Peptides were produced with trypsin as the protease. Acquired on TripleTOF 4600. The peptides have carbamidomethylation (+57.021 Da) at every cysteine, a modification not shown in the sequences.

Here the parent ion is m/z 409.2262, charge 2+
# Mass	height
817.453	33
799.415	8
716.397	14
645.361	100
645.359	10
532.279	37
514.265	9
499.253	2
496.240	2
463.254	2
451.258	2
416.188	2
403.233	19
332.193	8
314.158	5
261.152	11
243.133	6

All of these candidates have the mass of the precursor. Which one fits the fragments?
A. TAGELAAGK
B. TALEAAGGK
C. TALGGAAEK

Pick B, TALEAAGGK.

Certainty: 99%
Peak annotations: 261.152 y3, 332.193 y4, 403.233 y5, 514.265 y6-H2O, 532.279 y6, 645.359 y7, 716.397 y8